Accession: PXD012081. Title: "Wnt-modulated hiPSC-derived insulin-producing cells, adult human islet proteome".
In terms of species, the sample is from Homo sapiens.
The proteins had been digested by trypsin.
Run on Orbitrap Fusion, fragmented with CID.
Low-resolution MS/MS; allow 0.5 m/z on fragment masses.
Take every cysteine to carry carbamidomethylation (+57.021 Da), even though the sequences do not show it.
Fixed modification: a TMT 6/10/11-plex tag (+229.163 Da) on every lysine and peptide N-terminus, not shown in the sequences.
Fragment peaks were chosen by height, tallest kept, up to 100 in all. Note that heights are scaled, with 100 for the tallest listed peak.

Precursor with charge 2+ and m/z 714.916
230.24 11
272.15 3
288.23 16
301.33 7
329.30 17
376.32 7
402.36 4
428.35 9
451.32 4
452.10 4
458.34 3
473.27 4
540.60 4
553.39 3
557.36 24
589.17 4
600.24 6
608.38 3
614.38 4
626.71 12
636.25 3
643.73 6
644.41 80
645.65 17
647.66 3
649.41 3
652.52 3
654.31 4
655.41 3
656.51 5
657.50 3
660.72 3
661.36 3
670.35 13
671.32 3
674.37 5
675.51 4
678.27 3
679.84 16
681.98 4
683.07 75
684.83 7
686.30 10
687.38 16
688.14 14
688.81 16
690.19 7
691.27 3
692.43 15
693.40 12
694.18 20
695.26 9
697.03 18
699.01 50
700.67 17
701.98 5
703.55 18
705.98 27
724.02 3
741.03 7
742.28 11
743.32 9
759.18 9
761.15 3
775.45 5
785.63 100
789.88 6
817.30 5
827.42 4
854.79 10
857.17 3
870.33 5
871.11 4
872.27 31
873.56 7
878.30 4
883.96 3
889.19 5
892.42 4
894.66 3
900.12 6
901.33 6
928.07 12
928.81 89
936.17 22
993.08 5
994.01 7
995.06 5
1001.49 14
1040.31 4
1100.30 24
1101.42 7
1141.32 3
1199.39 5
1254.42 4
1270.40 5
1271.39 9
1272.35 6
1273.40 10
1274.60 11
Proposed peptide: VVELDSPATLR - 99%
Bonds covered: 6 of 10
Protein match: ATP-binding cassette sub-family C member 10 (ABCC10, Q5T3U5)
Location: 1457-1467
Organism: Homo sapiens
Ions assigned: 288.23 y2+, 301.33 a1+, 329.30 b1+, 428.35 b2+, 557.36 b3+ or y5+, 644.41 y6+, 652.52 b4-H2O+, 670.35 b4+, 671.32 b4+ 13C, 705.98 p-H2O++, 742.28 y7-NH3+, 759.18 y7+, 785.63 b5+, 872.27 y8+, 1001.49 y9+